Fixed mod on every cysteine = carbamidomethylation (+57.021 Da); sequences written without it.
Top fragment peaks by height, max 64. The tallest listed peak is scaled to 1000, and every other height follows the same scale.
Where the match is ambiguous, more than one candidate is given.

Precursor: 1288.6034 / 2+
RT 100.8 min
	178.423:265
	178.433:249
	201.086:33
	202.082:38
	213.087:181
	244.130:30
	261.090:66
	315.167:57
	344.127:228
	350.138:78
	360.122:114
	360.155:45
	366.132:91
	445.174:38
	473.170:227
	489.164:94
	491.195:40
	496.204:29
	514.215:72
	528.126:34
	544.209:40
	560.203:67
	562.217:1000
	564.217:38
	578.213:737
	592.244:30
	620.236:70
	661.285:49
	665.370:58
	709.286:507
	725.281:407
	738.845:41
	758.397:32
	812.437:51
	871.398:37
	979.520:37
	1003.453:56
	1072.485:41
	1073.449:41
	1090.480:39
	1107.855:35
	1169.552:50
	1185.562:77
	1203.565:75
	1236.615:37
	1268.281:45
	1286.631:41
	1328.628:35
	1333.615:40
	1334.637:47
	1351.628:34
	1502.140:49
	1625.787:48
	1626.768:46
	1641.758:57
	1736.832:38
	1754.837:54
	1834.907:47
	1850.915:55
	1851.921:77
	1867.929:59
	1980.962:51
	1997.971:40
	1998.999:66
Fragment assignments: 350.138 [y3]; 562.217 [y5]; 709.286 [y6]; 202.082 [b2]; 315.167 [b3]; 1003.453 [b10]; 1090.480 [b11]; 1203.565 [b12]; 1641.758 [b16]; 1754.837 [b17]; 1867.929 [b18]; 201.086 [y2-H2O]; 544.209 [y5-H2O]; 871.398 [b9-H2O]; 1073.449 [b11-NH3]; 1185.562 [b12-H2O]; 1286.631 [b13-CH4SO]; 1333.615 [b13-NH3]; 1736.832 [b17-H2O]; 1850.915 [b18-NH3]; 1997.971 [b19-NH3]; 344.127 [internal PDM]; 360.155 [internal FPD]; 473.170 [internal PDME]; 491.195 [internal FPDM]; 1851.921 [b18-NH3 isotope]
Putative peptide: NSLLGM[+15.9949]EGANSIFSGFLLFPDMEA - 90%
Elemental formula: C115H174N26O37S2
Monoisotopic mass: 2575.1975 Da
Precursor mass error: -2.0 ppm
Explained intensity: 47%
Bonds covered: 10 of 23
Species: Homo sapiens
Measured neutral mass: 2575.192 Da
Residues whose order the peaks leave open: N1-S2, L4-N10, F13-F16, P20-D21, M22-A24

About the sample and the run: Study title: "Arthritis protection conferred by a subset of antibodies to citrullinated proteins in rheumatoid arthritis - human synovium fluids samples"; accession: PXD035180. The sample analysed here came from Homo sapiens. Sample details: material: synovial fluid, immunoprecipitated; clinical group: rheumatoid arthritis. The proteins underwent trypsin digestion. MS2 spectra: HCD, acquired on Orbitrap Fusion Lumos.